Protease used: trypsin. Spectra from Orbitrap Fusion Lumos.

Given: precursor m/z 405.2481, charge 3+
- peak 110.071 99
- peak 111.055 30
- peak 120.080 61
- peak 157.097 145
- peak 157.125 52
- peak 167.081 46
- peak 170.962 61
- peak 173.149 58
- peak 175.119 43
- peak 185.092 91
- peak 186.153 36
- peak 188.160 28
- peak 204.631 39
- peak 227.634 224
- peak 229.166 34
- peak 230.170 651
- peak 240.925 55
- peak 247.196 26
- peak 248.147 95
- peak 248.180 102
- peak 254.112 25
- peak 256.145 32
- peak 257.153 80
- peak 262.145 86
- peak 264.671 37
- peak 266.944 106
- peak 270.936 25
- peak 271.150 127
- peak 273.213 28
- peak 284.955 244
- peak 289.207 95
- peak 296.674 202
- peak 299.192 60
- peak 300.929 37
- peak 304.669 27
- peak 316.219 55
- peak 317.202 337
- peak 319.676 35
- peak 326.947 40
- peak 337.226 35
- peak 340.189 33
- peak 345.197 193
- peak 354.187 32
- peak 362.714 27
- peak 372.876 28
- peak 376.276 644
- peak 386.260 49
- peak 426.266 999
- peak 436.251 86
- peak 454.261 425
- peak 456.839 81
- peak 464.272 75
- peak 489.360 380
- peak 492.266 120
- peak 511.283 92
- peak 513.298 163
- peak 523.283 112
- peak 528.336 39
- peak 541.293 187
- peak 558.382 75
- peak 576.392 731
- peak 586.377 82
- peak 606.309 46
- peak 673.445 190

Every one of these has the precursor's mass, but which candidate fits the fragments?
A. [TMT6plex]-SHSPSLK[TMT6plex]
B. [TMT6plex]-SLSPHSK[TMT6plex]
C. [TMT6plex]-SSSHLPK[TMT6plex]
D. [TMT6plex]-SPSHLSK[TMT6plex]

Option A. Series b and y, matched ions: 11 for A, 2 for B, 2 for C and 4 for D.

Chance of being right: 0.99
Fragment assignments:
immonium H 110.071
int(SP-28) 157.097
int(SP-18) 167.081
int(SP) 185.092
b2(2+) 227.634
intact tag 230.170
b3-18(2+) 262.145
b3(2+) 271.150
a1 289.207
b1 317.202
b4(2+) 319.676
y4(2+) 337.226
b5-18(2+) 354.187
y1 376.276
a2 426.266
b2-18 436.251
b2 454.261
y2 489.360
a3 513.298
b3-18 523.283
b3 541.293
y3-18 558.382
y3 576.392
y4 673.445